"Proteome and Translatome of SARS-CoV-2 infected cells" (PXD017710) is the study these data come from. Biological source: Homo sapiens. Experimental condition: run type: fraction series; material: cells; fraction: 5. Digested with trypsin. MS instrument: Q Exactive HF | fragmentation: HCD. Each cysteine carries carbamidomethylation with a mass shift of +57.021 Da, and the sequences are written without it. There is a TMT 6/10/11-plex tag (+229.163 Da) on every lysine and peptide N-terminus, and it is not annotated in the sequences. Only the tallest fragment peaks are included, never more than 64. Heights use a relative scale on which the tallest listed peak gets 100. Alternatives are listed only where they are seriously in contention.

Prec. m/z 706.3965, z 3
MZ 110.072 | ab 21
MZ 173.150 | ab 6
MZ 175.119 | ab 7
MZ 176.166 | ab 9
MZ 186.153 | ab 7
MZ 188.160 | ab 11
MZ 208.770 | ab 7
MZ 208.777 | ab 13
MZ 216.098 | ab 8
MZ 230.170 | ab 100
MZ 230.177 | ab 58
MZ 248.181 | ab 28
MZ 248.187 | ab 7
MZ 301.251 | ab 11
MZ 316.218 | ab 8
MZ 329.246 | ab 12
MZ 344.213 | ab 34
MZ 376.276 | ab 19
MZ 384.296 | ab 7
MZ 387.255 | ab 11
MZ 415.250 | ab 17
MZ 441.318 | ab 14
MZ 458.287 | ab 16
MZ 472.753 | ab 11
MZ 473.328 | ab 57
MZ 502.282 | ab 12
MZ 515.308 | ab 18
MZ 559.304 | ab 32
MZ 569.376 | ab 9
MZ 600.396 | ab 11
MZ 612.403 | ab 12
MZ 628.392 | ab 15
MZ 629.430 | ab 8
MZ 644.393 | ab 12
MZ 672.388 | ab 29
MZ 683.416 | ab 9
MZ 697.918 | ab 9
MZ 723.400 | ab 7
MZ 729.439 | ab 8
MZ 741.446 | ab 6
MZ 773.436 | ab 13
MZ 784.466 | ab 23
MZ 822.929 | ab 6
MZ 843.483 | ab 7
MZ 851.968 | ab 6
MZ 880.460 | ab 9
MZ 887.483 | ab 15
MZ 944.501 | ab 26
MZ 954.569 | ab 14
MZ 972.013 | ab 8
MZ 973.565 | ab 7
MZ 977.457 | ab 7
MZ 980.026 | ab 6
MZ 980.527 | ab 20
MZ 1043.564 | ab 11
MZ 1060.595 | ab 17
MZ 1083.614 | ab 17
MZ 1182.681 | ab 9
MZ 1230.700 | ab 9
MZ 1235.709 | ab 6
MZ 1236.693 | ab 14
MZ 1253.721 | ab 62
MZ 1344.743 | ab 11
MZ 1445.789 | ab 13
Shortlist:
1. NASGLTNGLSSQERPK	99%
Theoretical neutral mass: 2116.1642 Da
Mass error: +1.6 ppm
Cleavages seen: 13 of 15
Measured neutral mass: 2116.168 Da
Residues the ladder does not order: S11-E13
Peak assignments:
- 230.170: cleaved tag
- 473.328: y2
- 344.213: b1
- 559.304: b4
- 672.388: b5
- 944.501: b8
- 376.276: y1
- 415.250: b2
- 1060.595: y7
- 887.483: b7
- 773.436: b6
- 1445.789: y11
- 502.282: b3
- 644.393: a5
- 612.403: y3-NH3
- 1344.743: y10
- 1043.564: y7-NH3
- 387.255: a2
- 1230.700: y9
- 316.218: a1
- 216.098: internal-ASG
- 629.430: y3
- 723.400: y11^2
- 973.565: y6
- 741.446: y4-NH3
- 822.929: b14^2
- 851.968: y14^2